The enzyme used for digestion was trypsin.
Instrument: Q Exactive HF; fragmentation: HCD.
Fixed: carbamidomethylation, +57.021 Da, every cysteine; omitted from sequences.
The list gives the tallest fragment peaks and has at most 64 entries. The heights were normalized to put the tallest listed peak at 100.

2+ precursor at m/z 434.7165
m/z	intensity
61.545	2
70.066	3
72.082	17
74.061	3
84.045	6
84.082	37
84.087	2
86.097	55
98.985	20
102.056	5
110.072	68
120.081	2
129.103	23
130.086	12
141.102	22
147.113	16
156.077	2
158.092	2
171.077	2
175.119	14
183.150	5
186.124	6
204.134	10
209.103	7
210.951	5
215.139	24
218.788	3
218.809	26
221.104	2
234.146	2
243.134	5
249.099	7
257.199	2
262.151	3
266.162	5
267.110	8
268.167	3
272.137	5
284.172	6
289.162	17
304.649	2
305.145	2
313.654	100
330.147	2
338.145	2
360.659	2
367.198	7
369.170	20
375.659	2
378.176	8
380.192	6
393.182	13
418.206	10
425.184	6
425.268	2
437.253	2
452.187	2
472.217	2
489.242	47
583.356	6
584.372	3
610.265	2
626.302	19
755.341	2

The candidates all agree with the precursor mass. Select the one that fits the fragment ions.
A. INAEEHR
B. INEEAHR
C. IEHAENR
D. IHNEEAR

Option C. How many b and y ions match? 3 for A, 3 for B, 10 for C and 3 for D.

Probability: 0.99
Interpreted peaks: 84.05 (Imm-E-H2O); 86.10 (Imm-L/I); 102.06 (Imm-E); 110.07 (Imm-H); 158.09 (y1-NH3+); 175.12 (y1+); 209.10 (internal HA); 215.14 (a2+); 243.13 (b2+); 249.10 (internal EH-H2O); 267.11 (internal EH); 272.14 (y2-NH3+); 289.16 (y2+); 304.65 (y5-H2O++); 305.15 (y5-NH3++); 313.65 (y5++); 338.15 (internal EHA); 369.17 (y6-H2O++); 378.18 (y6++); 380.19 (b3+); 418.21 (y3+); 452.19 (internal HAEN); 472.22 (y4-NH3+); 489.24 (y4+); 626.30 (y5+); 755.34 (y6+)